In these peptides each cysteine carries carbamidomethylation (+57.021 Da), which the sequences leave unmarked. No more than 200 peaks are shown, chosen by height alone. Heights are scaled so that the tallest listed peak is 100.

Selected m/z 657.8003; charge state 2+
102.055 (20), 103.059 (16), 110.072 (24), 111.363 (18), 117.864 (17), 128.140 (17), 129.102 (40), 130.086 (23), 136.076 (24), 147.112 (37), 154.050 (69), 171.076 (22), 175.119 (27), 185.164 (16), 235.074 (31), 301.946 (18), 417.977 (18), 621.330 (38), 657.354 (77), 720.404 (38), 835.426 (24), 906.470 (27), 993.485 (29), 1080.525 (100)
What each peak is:
| m/z | ion |
|---|---|
| 1080.53 | y10 |
| 621.33 | y5 |
| 720.40 | y6 |
| 235.07 | b2 |
| 993.49 | y9 |
| 906.47 | y8 |
| 835.43 | y7 |
| 171.08 | b2-CH4SO |
| 102.06 | immonium E |
Call: SM[Oxidation]SSADVEVARF (good, 90%)
Modified residues: oxidation on M2; Precursor error: -4.7 ppm; Bond coverage: 6 of 11; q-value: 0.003; Protein match: Isoform 5 of BAR/IMD domain-containing adapter protein 2 (BAIAP2, Q9UQB8-5); Location: 509-520; Species: Homo sapiens

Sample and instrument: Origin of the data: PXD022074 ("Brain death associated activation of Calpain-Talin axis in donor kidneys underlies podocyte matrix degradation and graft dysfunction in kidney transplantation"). The biological material was derived from Homo sapiens. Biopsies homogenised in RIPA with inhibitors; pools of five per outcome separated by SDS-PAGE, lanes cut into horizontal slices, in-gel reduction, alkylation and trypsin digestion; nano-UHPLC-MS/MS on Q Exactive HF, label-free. The sample: run type: fraction series; material: kidney cortex biopsy, pooled; fraction: gel slice 12. The protease used was trypsin. Mass spectrometer used: Q Exactive HF.